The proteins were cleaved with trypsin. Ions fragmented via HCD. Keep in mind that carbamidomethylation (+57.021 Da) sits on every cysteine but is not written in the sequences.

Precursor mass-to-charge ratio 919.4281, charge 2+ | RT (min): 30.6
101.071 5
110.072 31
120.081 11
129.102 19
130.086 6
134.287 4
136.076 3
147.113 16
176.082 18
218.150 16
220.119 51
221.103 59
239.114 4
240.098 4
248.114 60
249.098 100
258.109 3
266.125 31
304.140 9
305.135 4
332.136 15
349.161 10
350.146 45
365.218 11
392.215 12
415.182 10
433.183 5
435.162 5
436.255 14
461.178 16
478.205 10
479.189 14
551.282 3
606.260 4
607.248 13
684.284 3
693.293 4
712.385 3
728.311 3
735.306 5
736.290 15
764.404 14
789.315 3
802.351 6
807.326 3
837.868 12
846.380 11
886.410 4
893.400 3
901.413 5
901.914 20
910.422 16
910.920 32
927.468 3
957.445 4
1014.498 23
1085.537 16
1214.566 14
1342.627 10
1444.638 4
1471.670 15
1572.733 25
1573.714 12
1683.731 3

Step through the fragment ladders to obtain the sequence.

Precursor m/z 919.4281, charge 2+, neutral mass 1836.842 Da.

Reading the y ions from the C-terminus, with water plus a proton (19.018) as the start:
y1 147.113: +128.095 = K
y2 218.150: +71.037 = A
y3 365.218: +147.068 = F
y4 436.255: +71.037 = A
y5 551.282: +115.027 = D
y7 764.404: +213.122 = a mass that would fit G + R, or N + V
y8 927.468: +163.064 = Y
y9 1014.498: +87.030 = S
y10 1085.537: +71.039 = A
y12 1342.627: +257.090 = a mass that would fit C(+57.02) + P, or E + Q
y13 1471.670: +129.043 = E
y14 1572.733: +101.063 = T
MH+ - last y ion: 265.12 = a mass that would fit H + Q

These singly charged ions give only part of the sequence: [gap 265.12]TE[gap 257.090]ASY[gap 213.122]DAFAK.

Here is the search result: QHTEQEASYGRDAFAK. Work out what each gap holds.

Gap 265.12 -> QH (265.117)
Gap 257.090 -> QE (257.101)
Gap 213.122 -> GR (213.123)
Peptide mass: 1836.839 Da (calculated).

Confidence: 99%
Fragment assignments:
101.07: a1
110.07: Imm-H
120.08: Imm-F
129.10: y1-H2O
130.09: y1-NH3
136.08: Imm-Y
147.11: y1
218.15: y2
221.10: internal HT-H2O
239.11: internal HT
240.10: internal EQ-H2O
248.11: b2-H2O
249.10: b2-NH3
258.11: internal EQ
266.13: b2
349.16: b3-H2O
350.15: b3-NH3
365.22: y3
436.26: y4
478.21: b4-H2O
479.19: b4-NH3
551.28: y5
606.26: b5-H2O
607.25: b5-NH3
693.29: b12-NH3++
728.31: b13-H2O++
735.31: b6-H2O
736.29: b6-NH3
764.40: y7
807.33: b7-NH3
837.87: b15-NH3++
846.38: b15++
910.42: precursor-H2O++
910.92: precursor-NH3++
927.47: y8
1014.50: y9
1085.54: y10
1342.63: y12
1471.67: y13
1572.73: y14